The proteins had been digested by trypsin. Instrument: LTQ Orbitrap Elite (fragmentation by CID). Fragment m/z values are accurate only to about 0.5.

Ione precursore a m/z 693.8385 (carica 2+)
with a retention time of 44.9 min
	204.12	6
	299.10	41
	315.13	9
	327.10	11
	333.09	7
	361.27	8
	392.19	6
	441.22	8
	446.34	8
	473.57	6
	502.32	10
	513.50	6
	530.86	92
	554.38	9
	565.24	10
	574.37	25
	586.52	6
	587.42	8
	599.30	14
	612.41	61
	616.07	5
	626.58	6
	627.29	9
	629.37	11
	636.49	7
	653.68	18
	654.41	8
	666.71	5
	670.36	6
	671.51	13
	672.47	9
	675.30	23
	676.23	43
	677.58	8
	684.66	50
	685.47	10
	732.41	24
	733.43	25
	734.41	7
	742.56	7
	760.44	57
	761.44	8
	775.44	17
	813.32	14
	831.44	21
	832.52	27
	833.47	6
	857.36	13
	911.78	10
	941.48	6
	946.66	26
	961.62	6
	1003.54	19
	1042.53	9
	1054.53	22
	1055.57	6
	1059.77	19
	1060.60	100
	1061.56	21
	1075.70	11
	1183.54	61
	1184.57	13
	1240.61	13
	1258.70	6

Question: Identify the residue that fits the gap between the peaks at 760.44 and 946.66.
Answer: gap=186.22; residue=tryptophan (W); residue mass=186.08

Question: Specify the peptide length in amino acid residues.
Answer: The peptide is 12 residues long.

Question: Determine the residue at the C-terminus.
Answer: Lysine, K.

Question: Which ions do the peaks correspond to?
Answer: 204.12 -> y(2), 333.09 -> y(3), 446.34 -> y(4), 574.37 -> y(5), 760.44 -> y(7), 946.66 -> y(8), 1003.54 -> y(9), 502.32 -> y(9)²⁺, 1060.60 -> y(10), 530.86 -> y(10)²⁺, 612.41 -> y(11)²⁺, 327.10 -> b(2), 441.22 -> b(4), 627.29 -> b(5), 813.32 -> b(7), 941.48 -> b(8), 1054.53 -> b(9), 1183.54 -> b(10), 1240.61 -> b(11), 315.13 -> y(3)-H2O, 742.56 -> y(7)-H2O, 1042.53 -> y(10)-H2O, 299.10 -> a(2), 599.30 -> a(5), 670.36 -> a(6), 684.66 -> precursor-H2O²⁺, 761.44 -> y(7)+i, 1055.57 -> b(9)+i, 1061.56 -> y(10)+i, 1184.57 -> b(10)+i

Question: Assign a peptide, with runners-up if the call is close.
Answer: YYGGWADKIEGK
Est. probability: 99%

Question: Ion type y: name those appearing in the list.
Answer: y2, y3, y4, y5, y7, y8, y9, y10 and y11.

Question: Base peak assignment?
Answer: At m/z 1060.60 the ion is y(10), which denotes the last 10 residues (GGWADKIEGK), charge 1+.